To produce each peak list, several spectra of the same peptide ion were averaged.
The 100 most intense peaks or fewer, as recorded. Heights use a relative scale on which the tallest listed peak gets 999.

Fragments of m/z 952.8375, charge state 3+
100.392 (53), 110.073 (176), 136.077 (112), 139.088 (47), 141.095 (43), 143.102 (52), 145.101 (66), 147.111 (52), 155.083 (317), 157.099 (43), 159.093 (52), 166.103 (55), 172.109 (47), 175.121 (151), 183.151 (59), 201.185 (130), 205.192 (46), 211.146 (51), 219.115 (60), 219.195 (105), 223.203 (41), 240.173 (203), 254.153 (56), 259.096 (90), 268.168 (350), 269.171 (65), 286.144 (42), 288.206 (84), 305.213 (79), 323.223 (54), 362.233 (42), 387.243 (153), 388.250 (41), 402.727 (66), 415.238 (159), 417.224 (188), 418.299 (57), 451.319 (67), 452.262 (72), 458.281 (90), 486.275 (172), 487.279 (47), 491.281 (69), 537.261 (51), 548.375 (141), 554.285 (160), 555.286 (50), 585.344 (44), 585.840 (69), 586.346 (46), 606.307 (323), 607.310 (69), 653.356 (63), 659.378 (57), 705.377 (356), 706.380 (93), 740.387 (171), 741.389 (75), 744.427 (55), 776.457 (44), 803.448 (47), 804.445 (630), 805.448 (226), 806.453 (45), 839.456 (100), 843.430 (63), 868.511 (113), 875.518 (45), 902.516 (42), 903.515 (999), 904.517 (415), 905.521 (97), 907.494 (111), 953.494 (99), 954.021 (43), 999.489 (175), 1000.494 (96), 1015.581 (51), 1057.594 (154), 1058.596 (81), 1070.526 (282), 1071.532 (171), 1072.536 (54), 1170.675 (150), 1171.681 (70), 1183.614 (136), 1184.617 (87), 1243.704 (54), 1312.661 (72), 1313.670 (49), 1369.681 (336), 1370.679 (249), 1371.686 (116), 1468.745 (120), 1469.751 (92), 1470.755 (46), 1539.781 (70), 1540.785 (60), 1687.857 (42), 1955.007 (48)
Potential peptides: {"[iTRAQ8plex]-GEDVVVPGLFAVGEIAC[Carbamidomethyl]VSVHGANR": "99%"}
Mods: an iTRAQ 8-plex tag on the N-terminus and carbamidomethylation on C17
Molecular formula: C118[13C]7H202N35[15N]O38S
Calculated monoisotopic mass: 2855.4907 Da
Taxon: Escherichia coli
Residues the ladder does not order: P7-G8, G22-N24
Peak assignments: [(110.073, "imm(H)"), (155.083, "int. PG"), (157.099, "int. VG"), (175.121, "y1"), (219.115, "int. FA"), (254.153, "int. VPG"), (268.168, "int. PGL"), (269.171, "int. PGL iso1"), (286.144, "int. VGE"), (305.213, "cleaved tag"), (362.233, "b1"), (415.238, "int. PGLF"), (417.224, "y4"), (486.275, "int. PGLFA"), (487.279, "int. PGLFA iso1"), (491.281, "b2"), (537.261, "y5-NH3"), (554.285, "y5"), (555.286, "y5 iso1"), (585.344, "int. PGLFAV"), (606.307, "b3"), (607.310, "b3 iso1"), (653.356, "y6"), (705.377, "b4"), (706.380, "b4 iso1"), (740.387, "y7"), (741.389, "y7 iso1"), (776.457, "a5"), (804.445, "b5"), (805.448, "b5 iso1"), (806.453, "b5 iso2"), (839.456, "y8"), (875.518, "a6"), (903.515, "b6"), (904.517, "b6 iso1"), (905.521, "b6 iso2"), (999.489, "y9"), (1000.494, "y9 iso1"), (1057.594, "b8"), (1058.596, "b8 iso1"), (1070.526, "y10"), (1071.532, "y10 iso1"), (1072.536, "y10 iso2"), (1170.675, "b9"), (1171.681, "b9 iso1"), (1183.614, "y11"), (1184.617, "y11 iso1"), (1312.661, "y12"), (1313.670, "y12 iso1"), (1369.681, "y13"), (1370.679, "y13 iso1"), (1371.686, "y13 iso2"), (1468.745, "y14"), (1469.751, "y14 iso1"), (1470.755, "y14 iso2"), (1539.781, "y15"), (1540.785, "y15 iso1")]

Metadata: The biological material was derived from Escherichia coli. Fragmentation type: HCD.